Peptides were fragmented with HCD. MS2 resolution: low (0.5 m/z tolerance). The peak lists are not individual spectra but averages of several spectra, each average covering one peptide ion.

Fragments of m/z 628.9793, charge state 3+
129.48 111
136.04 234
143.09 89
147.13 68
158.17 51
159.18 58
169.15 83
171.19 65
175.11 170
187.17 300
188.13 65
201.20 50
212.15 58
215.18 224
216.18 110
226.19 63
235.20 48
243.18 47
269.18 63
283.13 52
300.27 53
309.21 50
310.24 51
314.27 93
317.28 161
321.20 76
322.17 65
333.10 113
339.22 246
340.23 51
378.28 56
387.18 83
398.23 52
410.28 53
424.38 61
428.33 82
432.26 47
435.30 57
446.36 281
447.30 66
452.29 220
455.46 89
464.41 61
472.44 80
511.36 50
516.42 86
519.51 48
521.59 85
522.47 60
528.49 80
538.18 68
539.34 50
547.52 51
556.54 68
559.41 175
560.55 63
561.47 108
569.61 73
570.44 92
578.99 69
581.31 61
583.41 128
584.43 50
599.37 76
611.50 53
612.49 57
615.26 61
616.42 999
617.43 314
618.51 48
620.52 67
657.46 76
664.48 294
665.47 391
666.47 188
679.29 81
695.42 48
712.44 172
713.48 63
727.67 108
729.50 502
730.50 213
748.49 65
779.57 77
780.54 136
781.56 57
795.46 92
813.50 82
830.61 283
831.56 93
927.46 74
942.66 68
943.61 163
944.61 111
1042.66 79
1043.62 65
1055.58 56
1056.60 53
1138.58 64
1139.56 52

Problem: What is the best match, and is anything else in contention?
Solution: SNHIMETNQTLGIEAAR 99%

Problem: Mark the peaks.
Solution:
ion	m/z
y1-NH3	158.17
y1	175.11
y3-NH3	300.27
y3	317.28
b3-H2O	321.20
b3	339.22
y4-H2O	428.33
b4-NH3	435.30
y4	446.36
y4 iso1	447.30
b4	452.29
b8-H2O++	455.46
b8++	464.41
y5	559.41
y5 iso1	560.55
b5	583.41
b5 iso1	584.43
y6-NH3	599.37
y6	616.42
y6 iso1	617.43
b6	712.44
b6 iso1	713.48
y7	729.50
y7 iso1	730.50
b7-H2O	795.46
b7 or y8-NH3	813.50
y8	830.61
y8 iso1	831.56
b8	927.46
b9	1055.58
b10-H2O	1138.58

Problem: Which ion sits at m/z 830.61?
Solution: m/z 830.61 is due to y8, that is, the last 8 residues (TLGIEAAR), charge 1+.

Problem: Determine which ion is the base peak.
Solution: At m/z 616.42 the ion is y6, which denotes the last 6 residues (GIEAAR), charge 1+.

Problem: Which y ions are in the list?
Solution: y1, y3, y4, y5, y6, y7 and y8.

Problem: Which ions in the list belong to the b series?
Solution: b3, b4, b5, b6, b8 and b9.